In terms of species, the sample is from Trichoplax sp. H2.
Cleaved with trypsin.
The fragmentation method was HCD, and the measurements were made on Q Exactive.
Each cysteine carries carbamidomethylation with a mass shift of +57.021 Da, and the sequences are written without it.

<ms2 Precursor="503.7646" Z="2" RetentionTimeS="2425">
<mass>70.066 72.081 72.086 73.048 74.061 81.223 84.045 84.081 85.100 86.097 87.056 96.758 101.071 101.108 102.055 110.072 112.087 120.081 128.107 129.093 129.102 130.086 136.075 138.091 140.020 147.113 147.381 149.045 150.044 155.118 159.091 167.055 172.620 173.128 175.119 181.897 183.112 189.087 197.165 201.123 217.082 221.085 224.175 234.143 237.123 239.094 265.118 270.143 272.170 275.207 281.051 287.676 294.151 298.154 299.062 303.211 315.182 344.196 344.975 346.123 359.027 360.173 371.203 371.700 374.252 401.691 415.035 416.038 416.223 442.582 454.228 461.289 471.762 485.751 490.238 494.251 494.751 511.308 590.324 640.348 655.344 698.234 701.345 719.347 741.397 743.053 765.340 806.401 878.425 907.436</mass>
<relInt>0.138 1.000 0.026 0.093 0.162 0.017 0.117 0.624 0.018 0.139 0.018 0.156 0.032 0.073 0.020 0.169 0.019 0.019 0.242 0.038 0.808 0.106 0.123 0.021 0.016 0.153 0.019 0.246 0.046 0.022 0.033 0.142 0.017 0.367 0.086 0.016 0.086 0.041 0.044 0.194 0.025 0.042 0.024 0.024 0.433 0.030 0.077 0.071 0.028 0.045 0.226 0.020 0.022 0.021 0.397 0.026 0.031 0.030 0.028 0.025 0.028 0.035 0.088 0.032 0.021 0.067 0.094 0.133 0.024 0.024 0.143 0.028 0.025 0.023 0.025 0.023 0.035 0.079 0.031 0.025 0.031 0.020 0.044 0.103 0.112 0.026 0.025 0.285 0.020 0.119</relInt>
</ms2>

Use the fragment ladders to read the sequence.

For the precursor at m/z 503.7646 in charge state 2+, the neutral mass is 1005.515 Da.

y series, reading in from the C-terminus, initial value water plus a proton (19.018):
y1 147.113: +128.095 = K
y2 275.207: +128.094 = K
y3 461.289: +186.082 = W
y4 590.324: +129.035 = E
y6 806.401: +216.077 = tentatively D + T, or E + S, order unknown
y7 907.436: +101.035 = T
MH+ exceeds the last y ion by 99.09, corresponding to V

Putting the steps together: VT[216.077 Da]EWKK. This is not a full sequence.

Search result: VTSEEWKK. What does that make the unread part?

216.077: SE, 216.075 by calculation
Its calculated mass is 1005.513 Da, and the precursor gives 1005.515.

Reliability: very high, 99%
Marked peaks: immonium V 72.081; immonium T 74.061; immonium E-H2O 84.045; immonium K-NH3 84.081; immonium K 101.108; immonium E 102.055; y1-H2O 129.102; y1-NH3 130.086; y1 147.113; immonium W 159.091; a2 173.128; b2-H2O 183.112; b2 201.123; b3-H2O 270.143; y2 275.207; int. SEE 346.123; y7^2+ 454.228; y3 461.289; precursor-H2O^2+ 494.751; y4 590.324; y6 806.401; y7 907.436